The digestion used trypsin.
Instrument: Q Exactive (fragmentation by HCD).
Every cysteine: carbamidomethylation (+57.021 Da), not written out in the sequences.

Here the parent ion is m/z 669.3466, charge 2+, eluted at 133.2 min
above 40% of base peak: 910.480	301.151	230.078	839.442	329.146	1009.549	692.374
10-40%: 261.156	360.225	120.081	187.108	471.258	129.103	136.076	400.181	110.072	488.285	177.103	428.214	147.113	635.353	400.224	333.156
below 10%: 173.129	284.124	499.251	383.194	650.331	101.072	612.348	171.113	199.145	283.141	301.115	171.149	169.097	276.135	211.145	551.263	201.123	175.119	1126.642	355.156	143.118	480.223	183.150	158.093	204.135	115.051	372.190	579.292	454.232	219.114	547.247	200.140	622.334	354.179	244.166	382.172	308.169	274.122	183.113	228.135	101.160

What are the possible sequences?
GGDVVAFGFQVGGK
Match confidence: 99%
Other contenders: none found

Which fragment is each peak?
101.072,immonium Q
115.051,b2
120.081,immonium F
129.103,y1-H2O
143.118,int(VA-CO)
147.113,y1
171.113,int(VA)
171.149,int(VV-CO)
187.108,y2-NH3
199.145,int(VV)
200.140,int(QV-CO)
204.135,y2
219.114,int(AF)
228.135,int(QV)
230.078,b3
261.156,y3
276.135,int(FQ)
301.151,a4
329.146,b4
333.156,int(GFQ)
360.225,y4
428.214,b5
471.258,y5-NH3
480.223,int(FGFQ)
488.285,y5
499.251,b6
635.353,y6
692.374,y7
839.442,y8
910.480,y9
1009.549,y10

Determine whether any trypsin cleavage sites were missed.
It has none.

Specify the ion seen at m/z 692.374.
m/z 692.374, ion y7, the last 7 residues (GFQVGGK), charge 1+.